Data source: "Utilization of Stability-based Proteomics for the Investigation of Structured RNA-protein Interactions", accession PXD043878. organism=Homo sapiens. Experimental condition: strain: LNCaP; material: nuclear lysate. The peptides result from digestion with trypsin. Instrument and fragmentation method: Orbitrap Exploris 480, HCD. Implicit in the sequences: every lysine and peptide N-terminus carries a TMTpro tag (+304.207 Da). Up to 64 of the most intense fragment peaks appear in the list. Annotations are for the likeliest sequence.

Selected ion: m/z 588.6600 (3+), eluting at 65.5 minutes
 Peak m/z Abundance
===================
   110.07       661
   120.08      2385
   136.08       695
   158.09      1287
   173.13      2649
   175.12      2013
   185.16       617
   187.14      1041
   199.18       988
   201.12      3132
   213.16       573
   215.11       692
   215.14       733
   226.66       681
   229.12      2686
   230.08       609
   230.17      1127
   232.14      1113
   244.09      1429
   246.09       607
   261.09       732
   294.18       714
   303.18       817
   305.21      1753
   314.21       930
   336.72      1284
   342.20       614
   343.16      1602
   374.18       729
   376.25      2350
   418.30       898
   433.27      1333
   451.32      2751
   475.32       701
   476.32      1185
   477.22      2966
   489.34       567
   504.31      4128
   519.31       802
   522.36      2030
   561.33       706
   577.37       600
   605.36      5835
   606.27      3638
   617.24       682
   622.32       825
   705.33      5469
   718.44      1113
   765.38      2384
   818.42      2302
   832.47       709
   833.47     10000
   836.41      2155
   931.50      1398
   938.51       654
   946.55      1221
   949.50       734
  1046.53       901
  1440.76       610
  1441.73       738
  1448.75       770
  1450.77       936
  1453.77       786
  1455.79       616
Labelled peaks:
y1 +R	175.12
y2 +G	232.14
y4 +NM	477.22
y5 +E	606.27
y6 +V	705.33
y7 +L	818.42
y8 +L	931.50
y9 +D	1046.53
b1 +A	376.25
b2 +G	433.27
b3 +A	504.31
b4 +T	605.36
b5 +L	718.44
b6 +D	833.47
b7 +L	946.55
y1-NH3	158.09
y2-NH3	215.11
y11-NH3²⁺	622.32
a3	476.32
a4	577.37
int LV-CO	185.16
int TL-CO	187.14
int LD-CO	201.12
int LV	213.16
int TL	215.14
int LD	229.12
int EN	244.09
int NM	246.09
int LDL	342.20
int VEN	343.16
whole tag	305.21
Best candidate: AGATLDLLVENMGR (99%)
Calculated mass: 1762.9572 Da
Error: +0.5 ppm
Explained intensity: 65%
Bond coverage: 12 of 13
Protein: Beta-galactosidase (GLB1, P16278)
Protein's organism: Homo sapiens
Observed mass: 1762.958 Da
Stretches of unproven order: N11-M12